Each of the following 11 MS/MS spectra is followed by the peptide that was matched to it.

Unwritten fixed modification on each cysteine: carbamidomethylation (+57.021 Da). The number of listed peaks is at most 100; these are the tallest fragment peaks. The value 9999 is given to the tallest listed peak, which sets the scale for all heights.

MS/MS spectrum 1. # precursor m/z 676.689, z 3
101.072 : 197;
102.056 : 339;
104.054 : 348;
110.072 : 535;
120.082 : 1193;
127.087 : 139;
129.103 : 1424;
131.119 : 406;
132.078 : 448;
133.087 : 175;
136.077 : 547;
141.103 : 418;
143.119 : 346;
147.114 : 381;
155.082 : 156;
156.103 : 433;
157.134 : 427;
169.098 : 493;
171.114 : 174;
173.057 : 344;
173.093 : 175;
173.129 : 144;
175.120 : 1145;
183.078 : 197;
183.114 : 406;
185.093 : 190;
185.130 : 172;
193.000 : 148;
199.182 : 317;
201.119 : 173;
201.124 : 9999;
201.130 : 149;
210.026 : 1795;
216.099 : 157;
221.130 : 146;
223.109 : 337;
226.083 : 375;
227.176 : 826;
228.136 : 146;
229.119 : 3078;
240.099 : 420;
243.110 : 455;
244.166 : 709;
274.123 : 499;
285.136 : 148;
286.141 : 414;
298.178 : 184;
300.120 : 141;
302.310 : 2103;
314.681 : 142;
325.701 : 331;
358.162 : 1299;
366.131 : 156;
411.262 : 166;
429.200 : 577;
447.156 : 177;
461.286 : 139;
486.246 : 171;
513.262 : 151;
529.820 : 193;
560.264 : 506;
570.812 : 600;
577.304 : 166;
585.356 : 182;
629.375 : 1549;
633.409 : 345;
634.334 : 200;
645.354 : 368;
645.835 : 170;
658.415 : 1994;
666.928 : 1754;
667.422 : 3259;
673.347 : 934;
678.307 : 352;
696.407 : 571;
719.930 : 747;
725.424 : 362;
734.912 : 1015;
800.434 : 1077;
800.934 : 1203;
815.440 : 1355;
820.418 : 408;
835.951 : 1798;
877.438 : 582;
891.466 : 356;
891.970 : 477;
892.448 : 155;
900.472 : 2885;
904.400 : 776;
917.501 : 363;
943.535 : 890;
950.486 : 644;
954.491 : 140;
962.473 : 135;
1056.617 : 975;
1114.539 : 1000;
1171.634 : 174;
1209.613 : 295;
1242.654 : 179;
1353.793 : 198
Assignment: DIEAMDPSILKGEPATGKR [near certain]
Annotation:
102.056 E immonium
104.054 M immonium
141.103 int(PA-CO)
155.082 int(AT-H2O)
169.098 int(PA)
173.093 int(AT)
175.120 y1+
185.093 int(PS)
199.182 int(IL-CO)
201.124 a2+
227.176 int(IL)
229.119 b2+
298.178 int(PSI)
300.120 int(DPS)
358.162 b3+
411.262 int(PSIL)
429.200 b4+
447.156 int(EAMD)
461.286 y4+
585.356 y11++
629.375 y6+
734.912 y14++
800.434 y15++
800.934 y15++ iso1
815.440 y8+
835.951 y16++
891.466 y17-H2O++
891.970 y17-H2O++ iso1
900.472 y17++
943.535 y9+
1056.617 y10+
1353.793 y13+

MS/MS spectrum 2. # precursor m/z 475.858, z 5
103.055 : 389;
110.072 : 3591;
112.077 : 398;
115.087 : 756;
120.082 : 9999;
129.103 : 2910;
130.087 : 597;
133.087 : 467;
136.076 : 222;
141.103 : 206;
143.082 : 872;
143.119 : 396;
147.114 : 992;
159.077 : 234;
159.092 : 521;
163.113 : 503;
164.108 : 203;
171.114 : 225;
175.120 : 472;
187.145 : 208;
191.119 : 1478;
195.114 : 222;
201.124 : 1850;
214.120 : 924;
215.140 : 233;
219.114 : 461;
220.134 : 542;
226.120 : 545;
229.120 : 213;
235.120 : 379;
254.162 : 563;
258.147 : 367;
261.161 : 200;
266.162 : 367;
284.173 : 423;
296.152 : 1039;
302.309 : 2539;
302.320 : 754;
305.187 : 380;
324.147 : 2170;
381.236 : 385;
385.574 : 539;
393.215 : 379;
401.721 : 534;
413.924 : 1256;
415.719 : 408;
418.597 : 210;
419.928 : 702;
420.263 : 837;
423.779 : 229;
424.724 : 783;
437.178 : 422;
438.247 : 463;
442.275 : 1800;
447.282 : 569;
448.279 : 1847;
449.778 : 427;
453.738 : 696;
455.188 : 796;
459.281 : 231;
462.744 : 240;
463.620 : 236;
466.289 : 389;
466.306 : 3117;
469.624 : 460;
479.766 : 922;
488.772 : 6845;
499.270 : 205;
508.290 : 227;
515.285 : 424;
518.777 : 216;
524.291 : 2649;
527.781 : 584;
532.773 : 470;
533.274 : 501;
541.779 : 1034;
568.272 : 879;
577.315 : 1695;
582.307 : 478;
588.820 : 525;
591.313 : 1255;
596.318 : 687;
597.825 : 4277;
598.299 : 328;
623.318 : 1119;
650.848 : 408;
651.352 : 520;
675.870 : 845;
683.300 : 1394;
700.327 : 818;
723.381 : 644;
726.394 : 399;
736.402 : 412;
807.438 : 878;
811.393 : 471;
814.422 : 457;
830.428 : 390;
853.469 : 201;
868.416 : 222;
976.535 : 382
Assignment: HWMLDKLTGVFAPRPSTGPHK [near certain]
Annotation:
110.072 H immonium
120.082 F immonium
129.103 y1-H2O+
130.087 y1-NH3+
147.114 y1+
159.077 int(TG)
159.092 W immonium
187.145 int(LT-CO)
191.119 y3++
201.124 int(LD-CO)
215.140 int(LT)
219.114 int(FA)
229.120 int(LD)
235.120 int(PH)
254.162 int(PR)
258.147 int(TGV)
266.162 y2-H2O+
284.173 y2+
296.152 a2+
324.147 b2+
437.178 b3-H2O+
438.247 y4+
453.738 b7-H2O++
455.188 b3+
462.744 b7++
479.766 y9-H2O++
488.772 y9++
515.285 y10-H2O++
524.291 y10++
532.773 b9-H2O++
533.274 b9-H2O++ iso1
541.779 b9++
568.272 b4+
582.307 b10-H2O++
588.820 y11-H2O++
591.313 b10++
596.318 int(PRPSTG)
597.825 y11++
675.870 y13++
683.300 b5+
723.381 y7+
726.394 y14++
811.393 b6+
976.535 y9+

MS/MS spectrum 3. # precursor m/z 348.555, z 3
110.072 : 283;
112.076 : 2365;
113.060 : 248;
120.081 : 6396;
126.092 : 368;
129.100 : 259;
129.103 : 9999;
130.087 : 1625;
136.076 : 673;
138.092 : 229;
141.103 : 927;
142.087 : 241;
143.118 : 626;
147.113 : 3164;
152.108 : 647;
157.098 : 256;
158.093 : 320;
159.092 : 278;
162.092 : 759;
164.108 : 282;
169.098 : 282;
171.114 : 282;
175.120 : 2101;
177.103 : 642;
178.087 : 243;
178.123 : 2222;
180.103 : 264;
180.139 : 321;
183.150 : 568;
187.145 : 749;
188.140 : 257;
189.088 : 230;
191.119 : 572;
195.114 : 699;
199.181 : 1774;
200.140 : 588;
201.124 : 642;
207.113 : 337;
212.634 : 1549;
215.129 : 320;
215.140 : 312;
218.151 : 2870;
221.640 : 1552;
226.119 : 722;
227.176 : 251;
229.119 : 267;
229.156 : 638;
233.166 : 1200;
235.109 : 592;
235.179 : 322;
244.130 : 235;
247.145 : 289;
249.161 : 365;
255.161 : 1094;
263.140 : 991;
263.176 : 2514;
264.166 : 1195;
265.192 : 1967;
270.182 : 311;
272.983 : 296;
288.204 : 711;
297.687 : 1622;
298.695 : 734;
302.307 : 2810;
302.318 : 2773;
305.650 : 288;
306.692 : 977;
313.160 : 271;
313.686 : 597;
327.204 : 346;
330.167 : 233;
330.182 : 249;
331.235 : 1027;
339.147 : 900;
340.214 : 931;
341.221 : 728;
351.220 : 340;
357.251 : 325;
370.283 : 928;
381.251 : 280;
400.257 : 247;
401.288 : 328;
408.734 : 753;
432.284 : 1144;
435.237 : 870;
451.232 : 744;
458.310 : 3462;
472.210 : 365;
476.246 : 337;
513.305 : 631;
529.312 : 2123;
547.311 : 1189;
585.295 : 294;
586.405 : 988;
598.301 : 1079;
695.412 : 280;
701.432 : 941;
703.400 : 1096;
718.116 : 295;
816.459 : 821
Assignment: VKLGVDTIAK [near certain]
Annotation:
129.103 y1-H2O+
130.087 y1-NH3+
147.113 y1+
200.140 y2-H2O+
201.124 y2-NH3+
218.151 y2+
297.687 b6-H2O++
306.692 b6++
331.235 y3+
381.251 b4-NH3+
432.284 y4+
547.311 y5+
695.412 b7-H2O+
703.400 y7+

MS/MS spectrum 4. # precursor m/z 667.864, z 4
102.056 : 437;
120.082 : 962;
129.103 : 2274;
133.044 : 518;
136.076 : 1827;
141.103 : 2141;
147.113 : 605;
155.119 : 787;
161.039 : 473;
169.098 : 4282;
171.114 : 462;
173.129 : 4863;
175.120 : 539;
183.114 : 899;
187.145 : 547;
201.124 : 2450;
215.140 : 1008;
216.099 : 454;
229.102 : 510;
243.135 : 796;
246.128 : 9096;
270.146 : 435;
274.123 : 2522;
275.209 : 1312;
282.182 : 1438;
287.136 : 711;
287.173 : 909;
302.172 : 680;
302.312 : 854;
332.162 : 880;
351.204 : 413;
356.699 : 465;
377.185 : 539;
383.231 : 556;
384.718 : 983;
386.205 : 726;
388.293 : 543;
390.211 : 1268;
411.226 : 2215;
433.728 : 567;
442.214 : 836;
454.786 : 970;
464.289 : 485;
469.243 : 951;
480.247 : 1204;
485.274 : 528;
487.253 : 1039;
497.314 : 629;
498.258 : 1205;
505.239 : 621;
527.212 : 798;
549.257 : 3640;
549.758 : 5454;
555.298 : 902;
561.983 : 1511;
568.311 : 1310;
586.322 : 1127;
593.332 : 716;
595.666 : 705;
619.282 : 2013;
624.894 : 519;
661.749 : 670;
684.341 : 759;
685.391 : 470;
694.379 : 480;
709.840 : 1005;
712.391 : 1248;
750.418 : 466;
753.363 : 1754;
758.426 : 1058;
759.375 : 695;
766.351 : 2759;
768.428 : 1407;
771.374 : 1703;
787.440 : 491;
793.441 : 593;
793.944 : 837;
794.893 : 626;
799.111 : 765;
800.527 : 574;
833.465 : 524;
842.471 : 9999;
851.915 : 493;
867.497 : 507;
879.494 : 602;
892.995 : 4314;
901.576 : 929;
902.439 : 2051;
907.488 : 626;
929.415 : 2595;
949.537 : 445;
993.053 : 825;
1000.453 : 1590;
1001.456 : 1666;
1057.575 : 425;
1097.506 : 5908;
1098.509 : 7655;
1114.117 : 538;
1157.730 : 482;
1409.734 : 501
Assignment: CIPALESITPANEDQKTGIEIIKK [near certain]
Annotation:
102.056 E immonium
129.103 y1-H2O+
133.044 a1+
147.113 y1+
246.128 a2+
270.146 int(TPA)
274.123 b2+
275.209 y2+
282.182 int(IPA)
287.173 int(KTG)
302.172 int(SIT)
383.231 int(ITPA)
388.293 y3+
411.226 int(PALE)
442.214 b4+
498.258 int(PALES)
527.212 int(PANED)
555.298 b5+
561.983 y15+++
595.666 y16+++
684.341 b6+
753.363 b7-H2O+
758.426 y13++
771.374 b7+
793.944 y14++
799.111 y22+++
800.527 y7+
833.465 y15-H2O++
842.471 y15++
892.995 y16++
901.576 y8+
949.537 y17++
993.053 y18++
1057.575 y19++
1114.117 y20++
1157.730 y10+

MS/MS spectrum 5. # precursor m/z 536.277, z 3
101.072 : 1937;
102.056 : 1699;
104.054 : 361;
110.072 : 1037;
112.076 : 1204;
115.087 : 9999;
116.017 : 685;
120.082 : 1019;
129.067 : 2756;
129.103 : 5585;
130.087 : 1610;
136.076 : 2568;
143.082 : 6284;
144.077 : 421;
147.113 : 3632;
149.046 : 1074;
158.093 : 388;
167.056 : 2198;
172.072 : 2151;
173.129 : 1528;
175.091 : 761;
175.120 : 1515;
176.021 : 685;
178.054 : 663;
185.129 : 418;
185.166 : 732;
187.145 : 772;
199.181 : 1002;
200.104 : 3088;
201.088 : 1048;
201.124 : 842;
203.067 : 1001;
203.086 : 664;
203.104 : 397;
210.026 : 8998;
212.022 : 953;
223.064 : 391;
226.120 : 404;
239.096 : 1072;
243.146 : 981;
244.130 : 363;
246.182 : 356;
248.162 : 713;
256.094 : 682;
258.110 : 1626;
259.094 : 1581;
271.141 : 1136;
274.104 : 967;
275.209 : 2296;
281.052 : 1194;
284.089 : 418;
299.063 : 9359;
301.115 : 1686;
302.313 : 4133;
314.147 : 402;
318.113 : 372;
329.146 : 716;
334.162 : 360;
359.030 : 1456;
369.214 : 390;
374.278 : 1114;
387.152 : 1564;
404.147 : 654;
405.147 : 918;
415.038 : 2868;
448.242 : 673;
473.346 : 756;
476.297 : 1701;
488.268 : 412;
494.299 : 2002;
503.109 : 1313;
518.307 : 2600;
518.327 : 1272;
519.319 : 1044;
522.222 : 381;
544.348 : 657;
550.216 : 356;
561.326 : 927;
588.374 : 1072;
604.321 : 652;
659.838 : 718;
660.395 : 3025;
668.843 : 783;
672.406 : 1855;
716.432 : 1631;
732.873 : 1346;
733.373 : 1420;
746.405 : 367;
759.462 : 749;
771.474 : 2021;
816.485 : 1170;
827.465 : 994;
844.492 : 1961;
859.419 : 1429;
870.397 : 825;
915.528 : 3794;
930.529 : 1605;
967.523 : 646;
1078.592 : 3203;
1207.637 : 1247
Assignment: AAGAEEYAQQDVVKK [near certain]
Annotation:
101.072 Q immonium
102.056 E immonium
115.087 a2+
129.103 y1-H2O+
130.087 y1-NH3+
136.076 Y immonium
143.082 b2+
147.113 y1+
200.104 b3+
243.146 a4+
258.110 int(GAE)
271.141 b4+
275.209 y2+
329.146 int(AGAE)
374.278 y3+
387.152 int(GAEE)
473.346 y4+
588.374 y5+
604.321 y10++
659.838 y11-H2O++
668.843 y11++
716.432 y6+
732.873 y13++
733.373 y13++ iso1
827.465 y7-NH3+
844.492 y7+
915.528 y8+
1078.592 y9+
1207.637 y10+

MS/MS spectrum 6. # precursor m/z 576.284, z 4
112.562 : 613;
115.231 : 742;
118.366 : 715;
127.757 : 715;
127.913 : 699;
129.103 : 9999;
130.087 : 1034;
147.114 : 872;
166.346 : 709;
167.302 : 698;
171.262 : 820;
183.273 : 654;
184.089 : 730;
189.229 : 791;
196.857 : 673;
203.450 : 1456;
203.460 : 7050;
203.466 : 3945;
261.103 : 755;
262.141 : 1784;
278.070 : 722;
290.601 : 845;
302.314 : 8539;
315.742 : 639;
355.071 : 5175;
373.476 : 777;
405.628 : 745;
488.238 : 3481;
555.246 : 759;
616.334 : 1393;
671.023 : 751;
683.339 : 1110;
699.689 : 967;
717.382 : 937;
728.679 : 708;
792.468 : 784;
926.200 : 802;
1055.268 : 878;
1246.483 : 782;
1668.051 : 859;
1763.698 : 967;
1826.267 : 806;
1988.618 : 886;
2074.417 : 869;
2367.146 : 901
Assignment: EGKEEKPEKDAQDTTKPEDK [very likely]
Annotation:
129.103 y1-H2O+
130.087 y1-NH3+
147.114 y1+
262.141 y2+
488.238 y4+
555.246 b5-H2O+
616.334 y5+
683.339 b6-H2O+
717.382 y6+

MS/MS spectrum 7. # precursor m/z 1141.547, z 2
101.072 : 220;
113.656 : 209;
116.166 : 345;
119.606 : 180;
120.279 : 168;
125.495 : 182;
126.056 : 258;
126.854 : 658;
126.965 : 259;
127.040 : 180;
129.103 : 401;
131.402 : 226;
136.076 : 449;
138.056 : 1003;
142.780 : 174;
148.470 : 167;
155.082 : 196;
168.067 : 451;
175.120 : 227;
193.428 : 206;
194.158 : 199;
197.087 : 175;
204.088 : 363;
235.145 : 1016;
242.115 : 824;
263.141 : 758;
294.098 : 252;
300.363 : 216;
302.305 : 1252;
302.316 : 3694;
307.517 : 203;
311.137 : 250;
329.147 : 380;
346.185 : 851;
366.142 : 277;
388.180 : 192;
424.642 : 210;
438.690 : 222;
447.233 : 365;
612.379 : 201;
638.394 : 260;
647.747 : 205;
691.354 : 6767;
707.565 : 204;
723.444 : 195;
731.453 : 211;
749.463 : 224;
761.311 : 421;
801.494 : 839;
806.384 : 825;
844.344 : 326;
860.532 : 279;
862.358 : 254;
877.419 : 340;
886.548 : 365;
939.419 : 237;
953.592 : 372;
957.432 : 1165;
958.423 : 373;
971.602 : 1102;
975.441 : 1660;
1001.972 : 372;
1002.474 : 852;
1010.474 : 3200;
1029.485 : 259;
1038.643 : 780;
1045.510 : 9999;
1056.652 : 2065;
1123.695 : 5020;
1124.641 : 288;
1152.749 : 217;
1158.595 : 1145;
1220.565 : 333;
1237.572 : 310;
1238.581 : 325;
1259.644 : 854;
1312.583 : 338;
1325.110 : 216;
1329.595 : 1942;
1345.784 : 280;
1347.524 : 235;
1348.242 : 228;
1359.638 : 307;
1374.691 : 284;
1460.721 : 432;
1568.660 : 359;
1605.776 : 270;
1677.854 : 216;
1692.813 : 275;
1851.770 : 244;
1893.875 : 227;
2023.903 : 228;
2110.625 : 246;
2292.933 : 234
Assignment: YVPGSSSGSSNTLPAADPFTGGGR [very likely]
Annotation:
136.076 Y immonium
155.082 int(PG)
175.120 y1+
235.145 a2+
242.115 int(PGS)
263.141 b2+
329.147 int(PGSS)
346.185 y4+
447.233 y5+
691.354 y7+
806.384 y8+
877.419 y9+
1001.972 y22-NH3++
1002.474 y22-NH3++ iso1
1010.474 y22++
1045.510 y11+
1158.595 y12+
1237.572 b13+
1238.581 b13+ iso1
1259.644 y13+
1460.721 y15+

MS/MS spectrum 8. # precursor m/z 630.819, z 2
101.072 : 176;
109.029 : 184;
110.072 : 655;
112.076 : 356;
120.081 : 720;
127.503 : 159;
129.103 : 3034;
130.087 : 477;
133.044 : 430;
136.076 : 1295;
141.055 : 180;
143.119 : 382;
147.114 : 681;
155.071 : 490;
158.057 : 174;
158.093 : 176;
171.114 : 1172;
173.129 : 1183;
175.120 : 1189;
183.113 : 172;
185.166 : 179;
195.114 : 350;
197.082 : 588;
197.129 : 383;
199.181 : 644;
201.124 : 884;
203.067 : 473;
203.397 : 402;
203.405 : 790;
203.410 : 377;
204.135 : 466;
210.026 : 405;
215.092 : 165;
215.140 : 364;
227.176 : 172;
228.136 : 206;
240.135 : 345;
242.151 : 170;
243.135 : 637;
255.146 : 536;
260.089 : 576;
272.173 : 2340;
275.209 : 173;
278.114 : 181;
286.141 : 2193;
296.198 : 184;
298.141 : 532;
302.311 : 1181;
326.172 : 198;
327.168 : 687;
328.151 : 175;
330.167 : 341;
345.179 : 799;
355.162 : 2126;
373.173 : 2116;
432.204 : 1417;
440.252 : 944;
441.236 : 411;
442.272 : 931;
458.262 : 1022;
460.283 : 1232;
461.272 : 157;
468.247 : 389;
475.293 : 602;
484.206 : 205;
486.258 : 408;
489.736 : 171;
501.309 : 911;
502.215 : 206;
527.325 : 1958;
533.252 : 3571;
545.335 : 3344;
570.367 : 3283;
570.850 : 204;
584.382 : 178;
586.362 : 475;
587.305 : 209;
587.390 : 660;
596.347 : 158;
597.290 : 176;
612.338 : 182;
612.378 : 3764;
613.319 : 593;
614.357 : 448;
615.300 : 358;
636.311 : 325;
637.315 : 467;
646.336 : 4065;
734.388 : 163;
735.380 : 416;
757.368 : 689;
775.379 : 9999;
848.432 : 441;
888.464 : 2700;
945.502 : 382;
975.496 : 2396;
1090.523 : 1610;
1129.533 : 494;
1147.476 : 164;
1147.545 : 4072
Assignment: IGDSIELTCPR [near certain]
Annotation:
133.044 C(cam) immonium
143.119 a2+
158.093 y1-NH3+
171.114 b2+
173.129 int(SI-CO)
175.120 y1+
183.113 int(SI-H2O)
197.129 int(LT-H2O)
201.124 int(SI)
203.067 int(DS)
215.140 int(LT)
243.135 int(IE)
255.146 y2-NH3+
260.089 int(GDS)
272.173 y2+
286.141 b3+
330.167 int(SIE)
345.179 a4+
355.162 b4-H2O+
373.173 b4+
432.204 y3+
458.262 a5+
468.247 b5-H2O+
486.258 b5+
533.252 y4+
587.305 a6+
597.290 b6-H2O+
615.300 b6+
646.336 y5+
757.368 y6-H2O+
775.379 y6+
888.464 y7+
975.496 y8+
1090.523 y9+
1129.533 y10-H2O+
1147.545 y10+

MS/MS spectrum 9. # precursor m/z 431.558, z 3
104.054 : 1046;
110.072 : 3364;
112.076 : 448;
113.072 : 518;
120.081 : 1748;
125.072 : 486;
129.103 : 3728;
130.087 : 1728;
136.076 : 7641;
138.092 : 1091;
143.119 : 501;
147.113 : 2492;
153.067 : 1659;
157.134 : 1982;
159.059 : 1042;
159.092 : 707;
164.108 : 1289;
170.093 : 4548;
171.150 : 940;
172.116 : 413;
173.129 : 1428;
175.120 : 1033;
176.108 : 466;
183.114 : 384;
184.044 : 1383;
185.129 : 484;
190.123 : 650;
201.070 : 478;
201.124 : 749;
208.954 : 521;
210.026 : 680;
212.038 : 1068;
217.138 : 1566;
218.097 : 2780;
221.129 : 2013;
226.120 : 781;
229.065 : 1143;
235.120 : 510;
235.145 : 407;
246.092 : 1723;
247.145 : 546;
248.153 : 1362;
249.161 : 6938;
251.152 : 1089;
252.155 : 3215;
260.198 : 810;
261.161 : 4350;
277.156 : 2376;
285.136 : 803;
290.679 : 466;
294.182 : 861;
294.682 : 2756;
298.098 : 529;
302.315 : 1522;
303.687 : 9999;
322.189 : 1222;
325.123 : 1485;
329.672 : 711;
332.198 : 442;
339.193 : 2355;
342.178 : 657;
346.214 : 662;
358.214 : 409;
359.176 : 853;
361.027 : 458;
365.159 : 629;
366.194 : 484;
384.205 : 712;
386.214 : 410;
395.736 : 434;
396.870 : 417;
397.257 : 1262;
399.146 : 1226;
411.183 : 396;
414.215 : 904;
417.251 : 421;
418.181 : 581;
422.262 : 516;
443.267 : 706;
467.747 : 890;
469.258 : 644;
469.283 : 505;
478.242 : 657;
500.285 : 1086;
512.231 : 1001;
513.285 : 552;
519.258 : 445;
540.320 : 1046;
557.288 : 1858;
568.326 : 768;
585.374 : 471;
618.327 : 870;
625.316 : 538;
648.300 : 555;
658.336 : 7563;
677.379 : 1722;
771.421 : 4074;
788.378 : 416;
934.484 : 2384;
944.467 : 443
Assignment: NMIYITCHLK [near certain]
Annotation:
104.054 M immonium
110.072 H immonium
129.103 y1-H2O+
130.087 y1-NH3+
136.076 Y immonium
147.113 y1+
218.097 a2+
229.065 b2-NH3+
246.092 b2+
260.198 y2+
329.672 y5++
359.176 b3+
386.214 y6++
397.257 y3+
399.146 int(TCH)
411.183 int(CHL)
467.747 y7++
512.231 int(ITCH)
557.288 y4+
658.336 y5+
771.421 y6+
934.484 y7+

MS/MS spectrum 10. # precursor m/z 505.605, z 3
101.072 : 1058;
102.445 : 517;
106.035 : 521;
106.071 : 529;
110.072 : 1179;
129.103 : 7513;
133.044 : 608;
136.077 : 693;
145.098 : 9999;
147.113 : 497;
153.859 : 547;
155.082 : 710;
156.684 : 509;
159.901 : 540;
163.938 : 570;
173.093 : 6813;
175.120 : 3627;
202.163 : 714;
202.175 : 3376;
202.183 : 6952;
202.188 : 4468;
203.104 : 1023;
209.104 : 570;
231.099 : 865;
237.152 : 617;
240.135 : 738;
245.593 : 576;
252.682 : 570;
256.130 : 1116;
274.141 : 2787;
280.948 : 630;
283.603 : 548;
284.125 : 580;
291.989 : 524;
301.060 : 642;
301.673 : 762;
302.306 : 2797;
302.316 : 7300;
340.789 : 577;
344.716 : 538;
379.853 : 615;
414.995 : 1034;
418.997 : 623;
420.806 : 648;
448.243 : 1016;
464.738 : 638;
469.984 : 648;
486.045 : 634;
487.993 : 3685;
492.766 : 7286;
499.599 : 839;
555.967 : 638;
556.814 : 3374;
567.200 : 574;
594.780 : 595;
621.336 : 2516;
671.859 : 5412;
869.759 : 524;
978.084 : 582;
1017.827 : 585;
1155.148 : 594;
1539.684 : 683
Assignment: TATEKPGVEEAARR [near certain]
Annotation:
145.098 a2+
155.082 b2-H2O+
173.093 b2+
175.120 y1+
203.104 int(TE-CO)
231.099 int(TE)
237.152 y4++
256.130 b3-H2O+
274.141 b3+
301.673 y5++
448.243 y12+++
492.766 y9++
499.599 precursor-H2O+++
556.814 y10++
621.336 y11++
671.859 y12++

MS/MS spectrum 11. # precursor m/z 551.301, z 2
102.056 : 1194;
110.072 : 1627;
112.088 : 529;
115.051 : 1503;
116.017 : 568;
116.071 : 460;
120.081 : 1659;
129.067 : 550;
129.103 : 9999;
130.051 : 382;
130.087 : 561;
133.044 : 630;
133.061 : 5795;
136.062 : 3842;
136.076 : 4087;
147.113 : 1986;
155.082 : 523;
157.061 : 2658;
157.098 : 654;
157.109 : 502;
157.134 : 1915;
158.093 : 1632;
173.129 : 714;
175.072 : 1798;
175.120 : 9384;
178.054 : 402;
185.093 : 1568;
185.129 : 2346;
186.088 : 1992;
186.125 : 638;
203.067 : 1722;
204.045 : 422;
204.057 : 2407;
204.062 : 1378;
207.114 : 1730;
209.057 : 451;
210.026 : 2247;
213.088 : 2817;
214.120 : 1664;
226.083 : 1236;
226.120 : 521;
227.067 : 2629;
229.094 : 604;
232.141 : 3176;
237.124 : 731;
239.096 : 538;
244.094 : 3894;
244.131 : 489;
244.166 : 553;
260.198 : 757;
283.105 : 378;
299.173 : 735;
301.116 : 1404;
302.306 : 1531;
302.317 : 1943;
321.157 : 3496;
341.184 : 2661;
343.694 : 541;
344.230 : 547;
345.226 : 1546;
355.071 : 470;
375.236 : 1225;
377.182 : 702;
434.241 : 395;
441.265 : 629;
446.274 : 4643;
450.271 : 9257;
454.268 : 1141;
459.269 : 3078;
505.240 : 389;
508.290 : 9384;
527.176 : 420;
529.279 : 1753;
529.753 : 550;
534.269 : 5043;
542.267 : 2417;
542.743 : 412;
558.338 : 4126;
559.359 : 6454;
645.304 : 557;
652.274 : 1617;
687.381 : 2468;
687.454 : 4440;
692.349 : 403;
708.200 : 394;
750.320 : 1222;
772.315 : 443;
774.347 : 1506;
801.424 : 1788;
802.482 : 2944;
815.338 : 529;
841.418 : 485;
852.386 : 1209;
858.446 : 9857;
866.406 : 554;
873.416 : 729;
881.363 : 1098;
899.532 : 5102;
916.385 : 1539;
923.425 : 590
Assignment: SDPDKLATVR [near certain]
Annotation:
112.088 R-NH3 immonium
157.109 y1-H2O+
158.093 y1-NH3+
175.072 a2+
175.120 y1+
203.067 b2+
341.184 int(PDK)
344.230 y6++
375.236 y3+
441.265 y8-H2O++
446.274 y4+
450.271 y8++
454.268 int(PDKL)
559.359 y5+
687.454 y6+
802.482 y7+
899.532 y8+

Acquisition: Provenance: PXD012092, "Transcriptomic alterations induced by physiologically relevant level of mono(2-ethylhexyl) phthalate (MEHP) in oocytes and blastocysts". Sample: Bos taurus. Peptides were produced with trypsin as the protease. Acquisition was done on Q Exactive.